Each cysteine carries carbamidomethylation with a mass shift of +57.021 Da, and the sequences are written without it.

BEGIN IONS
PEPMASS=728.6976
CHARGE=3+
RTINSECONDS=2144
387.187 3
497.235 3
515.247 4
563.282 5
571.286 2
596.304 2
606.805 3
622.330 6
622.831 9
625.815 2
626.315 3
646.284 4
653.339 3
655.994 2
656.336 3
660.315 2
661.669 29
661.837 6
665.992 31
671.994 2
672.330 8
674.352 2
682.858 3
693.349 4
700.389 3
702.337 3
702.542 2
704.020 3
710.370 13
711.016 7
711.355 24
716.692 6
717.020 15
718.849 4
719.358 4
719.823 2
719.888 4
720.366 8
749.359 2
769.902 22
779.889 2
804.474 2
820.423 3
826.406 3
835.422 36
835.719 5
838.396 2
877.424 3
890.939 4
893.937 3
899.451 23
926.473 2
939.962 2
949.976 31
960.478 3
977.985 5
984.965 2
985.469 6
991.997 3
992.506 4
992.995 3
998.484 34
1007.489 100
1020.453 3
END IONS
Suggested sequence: GLDTQMVQVAENEQHLPFK
Match confidence: 99%
Mods: none
Elemental formula: C95H150N26O31S
Calculated mass: 2183.0681 Da
Share of listed intensity explained: 51%
Backbone bonds with an ion: 9 of 18
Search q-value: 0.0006
Neutral mass: 2183.071 Da
Residues whose order the peaks leave open: G1-L2, E11-K19
What each peak is: 571.29 y9(2+), 606.81 y10(2+), 656.34 y11(2+), 720.37 y12(2+), 769.90 y13(2+), 835.42 y14(2+), 899.45 y15(2+), 949.98 y16(2+), 1007.49 y17(2+), 671.99 y17(3+), 387.19 b4, 515.25 b5, 646.28 b6, 890.94 y15-NH3(2+), 998.48 y17-H2O(2+), 497.24 b5-H2O

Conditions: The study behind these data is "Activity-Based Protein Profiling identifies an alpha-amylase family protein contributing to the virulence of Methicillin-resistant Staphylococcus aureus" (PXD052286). The biological source of the sample is Staphylococcus aureus. Digestion enzyme: trypsin. Which instrument and fragmentation? LTQ Orbitrap and CID.